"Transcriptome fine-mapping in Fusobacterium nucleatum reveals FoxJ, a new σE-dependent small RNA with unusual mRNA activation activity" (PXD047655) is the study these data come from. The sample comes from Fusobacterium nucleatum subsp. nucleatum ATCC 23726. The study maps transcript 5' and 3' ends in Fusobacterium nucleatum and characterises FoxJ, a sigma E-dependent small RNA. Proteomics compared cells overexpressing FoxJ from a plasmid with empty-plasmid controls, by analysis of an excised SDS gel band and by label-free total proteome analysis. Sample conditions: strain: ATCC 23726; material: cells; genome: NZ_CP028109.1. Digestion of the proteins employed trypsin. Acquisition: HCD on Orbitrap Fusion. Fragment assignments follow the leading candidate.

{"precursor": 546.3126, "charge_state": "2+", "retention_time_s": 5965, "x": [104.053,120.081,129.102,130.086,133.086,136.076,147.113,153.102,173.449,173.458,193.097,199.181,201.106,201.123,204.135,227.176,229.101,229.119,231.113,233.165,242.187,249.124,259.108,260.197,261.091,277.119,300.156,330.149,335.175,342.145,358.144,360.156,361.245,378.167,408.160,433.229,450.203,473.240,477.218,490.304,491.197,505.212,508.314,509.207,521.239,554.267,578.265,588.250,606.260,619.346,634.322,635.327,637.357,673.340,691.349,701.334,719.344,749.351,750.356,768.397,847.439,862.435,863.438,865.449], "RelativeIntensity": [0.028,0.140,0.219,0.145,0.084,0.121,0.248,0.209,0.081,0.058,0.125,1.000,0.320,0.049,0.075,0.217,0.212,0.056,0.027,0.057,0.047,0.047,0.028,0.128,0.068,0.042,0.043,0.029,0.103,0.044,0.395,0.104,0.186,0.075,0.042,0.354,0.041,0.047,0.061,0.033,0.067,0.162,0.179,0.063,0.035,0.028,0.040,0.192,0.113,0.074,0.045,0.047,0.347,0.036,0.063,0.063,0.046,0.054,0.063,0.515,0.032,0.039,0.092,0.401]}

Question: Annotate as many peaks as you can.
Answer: 104.053 imm M, 120.081 imm F, 129.102 y1-18, 130.086 y1-17, 147.113 y1, 199.181 a2, 201.106 internal-PM-28, 227.176 b2, 229.101 internal-PM, 231.113 internal-FT-18, 242.187 y2-18, 249.124 internal-FT, 259.108 internal-EF-18, 260.197 y2, 261.091 internal-ME, 277.119 internal-EF, 358.144 internal-PME, 360.156 internal-EFT-18, 361.245 y3, 378.167 internal-EFT, 408.160 internal-MEF, 433.229 y7^2+, 490.304 y4-18, 505.212 internal-PMEF, 508.314 y4, 509.207 internal-MEFT, 606.260 internal-PMEFT, 619.346 y5-18, 637.357 y5, 719.344 internal-PMEFTL, 768.397 y6, 847.439 y7-18, 865.449 y7

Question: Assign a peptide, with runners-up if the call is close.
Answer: LLPMEFTLK, very strong
Apparently also in the isolation window: LLIDLADMGK, 2+, precursor 544.81. Ions: 204.135 y2, 335.175 y3, 450.203 y4, 521.239 y5, 634.322 y6, 749.351 y7, 862.435 y8